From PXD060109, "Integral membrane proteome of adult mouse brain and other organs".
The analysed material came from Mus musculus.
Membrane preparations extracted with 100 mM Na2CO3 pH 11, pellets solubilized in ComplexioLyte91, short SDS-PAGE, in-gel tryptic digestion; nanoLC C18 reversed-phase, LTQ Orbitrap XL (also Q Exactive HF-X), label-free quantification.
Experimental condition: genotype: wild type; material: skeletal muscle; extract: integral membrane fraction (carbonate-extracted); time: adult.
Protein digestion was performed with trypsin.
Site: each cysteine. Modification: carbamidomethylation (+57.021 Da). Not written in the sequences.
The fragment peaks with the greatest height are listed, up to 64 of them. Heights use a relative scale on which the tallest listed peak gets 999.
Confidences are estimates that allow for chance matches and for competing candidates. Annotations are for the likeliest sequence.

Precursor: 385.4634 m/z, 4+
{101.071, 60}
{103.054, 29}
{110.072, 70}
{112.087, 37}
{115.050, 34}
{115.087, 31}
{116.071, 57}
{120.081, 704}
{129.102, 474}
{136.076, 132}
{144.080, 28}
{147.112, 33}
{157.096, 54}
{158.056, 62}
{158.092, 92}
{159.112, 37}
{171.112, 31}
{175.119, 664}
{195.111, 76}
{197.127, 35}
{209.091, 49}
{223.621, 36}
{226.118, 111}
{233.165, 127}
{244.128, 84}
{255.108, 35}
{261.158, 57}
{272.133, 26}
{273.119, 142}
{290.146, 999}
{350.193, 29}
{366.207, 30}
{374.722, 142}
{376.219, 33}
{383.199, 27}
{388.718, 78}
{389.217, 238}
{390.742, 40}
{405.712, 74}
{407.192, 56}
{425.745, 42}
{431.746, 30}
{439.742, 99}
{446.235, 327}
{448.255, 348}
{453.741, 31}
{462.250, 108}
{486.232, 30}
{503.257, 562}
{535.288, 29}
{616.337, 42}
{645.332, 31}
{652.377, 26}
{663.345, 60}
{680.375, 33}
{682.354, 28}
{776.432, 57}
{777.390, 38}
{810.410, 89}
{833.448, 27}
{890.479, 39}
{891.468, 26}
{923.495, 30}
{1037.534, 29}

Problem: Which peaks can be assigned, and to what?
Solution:
ion	m/z
Imm-Q	101.071
Imm-R-17	112.087
int(GG)	115.050
Imm-F	120.081
int(GV-28)	129.102
Imm-Y	136.076
int(GV)	157.096
y1-17	158.092
int(LG)	171.112
y1	175.119
y3^2+	195.111
y4^2+	223.621
b2-18	226.118
int(IF-28)	233.165
b2	244.128
int(IF)	261.158
y2-18	272.133
y2-17	273.119
y2	290.146
b6^2+	388.718
y3	389.217
b3	407.192
y4	446.235
b7-17^2+	453.741
b7^2+	462.250
y5-17	486.232
y5	503.257
b4	535.288
y6	616.337
b5-18	645.332
b5	663.345
b6	776.432
b7	923.495

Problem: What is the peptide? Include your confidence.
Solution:
* DKYKQIFLGGVDR | very high

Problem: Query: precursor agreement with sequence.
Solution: The theoretical m/z is 385.4636, which gives an error of -0.5 ppm.

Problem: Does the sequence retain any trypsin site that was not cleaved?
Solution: 2 altogether: after K2 and K4.

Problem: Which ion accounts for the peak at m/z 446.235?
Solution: m/z 446.235, ion y4, the last 4 residues (GVDR), charge 1+.